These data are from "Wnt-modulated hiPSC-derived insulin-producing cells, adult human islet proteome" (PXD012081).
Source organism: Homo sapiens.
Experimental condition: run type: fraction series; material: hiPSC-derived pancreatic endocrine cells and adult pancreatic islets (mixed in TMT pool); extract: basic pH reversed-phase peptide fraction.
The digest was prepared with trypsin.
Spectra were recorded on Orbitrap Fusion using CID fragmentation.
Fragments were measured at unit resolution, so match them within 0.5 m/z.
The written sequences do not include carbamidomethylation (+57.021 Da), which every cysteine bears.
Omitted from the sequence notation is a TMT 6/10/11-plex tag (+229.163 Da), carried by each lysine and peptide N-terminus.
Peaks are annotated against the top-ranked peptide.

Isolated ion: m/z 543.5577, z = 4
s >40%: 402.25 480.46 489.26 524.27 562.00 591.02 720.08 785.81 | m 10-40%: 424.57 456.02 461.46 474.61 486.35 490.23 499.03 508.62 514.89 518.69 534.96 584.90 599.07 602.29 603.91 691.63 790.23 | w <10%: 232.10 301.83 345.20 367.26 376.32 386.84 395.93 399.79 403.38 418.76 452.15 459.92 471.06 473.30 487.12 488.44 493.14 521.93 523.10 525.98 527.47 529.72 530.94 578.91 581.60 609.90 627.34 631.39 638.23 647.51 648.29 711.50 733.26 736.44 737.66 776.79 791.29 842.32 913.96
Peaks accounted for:
mz,ion
232.10,y2 +GR
345.20,y3 +I
402.25,y4 +G
489.26,y5 +S
602.29,y6 +L
301.83,y6^2
733.26,y7 +M
790.23,y8 +G
459.92,y9^2 +Q
488.44,y10^2 +G
486.35,b6^2
534.96,b7^2 +P
599.07,b8^2 +Q
627.34,b9^2 +G
691.63,b10^2 +Q
461.46,b10^3
720.08,b11^2 +G
785.81,b12^2 +M
524.27,b12^3
562.00,b13^3 +L
591.02,b14^3 +S
913.96,b15^2 +G
609.90,b15^3
647.51,b16^3 +I
480.46,b2 or b11^3
403.38,y4 13C
490.23,y5 13C
791.29,y8 13C
Best hit: IHQHILPQGQGMLSGIGR (prob. 0.99)
Modified residues: only the fixed ones
Molecular formula: C92[13C]4H160N29[15N]O25S
Error: +1.0 ppm
Explained intensity: 72%
Bond coverage: 11 of 17
Protein match: Nuclear pore complex protein Nup133 (NUP133, Q8WUM0)
Location: 240-257
Observed mass: 2170.202 Da
Order taken from the database: I1-L6, G17-R18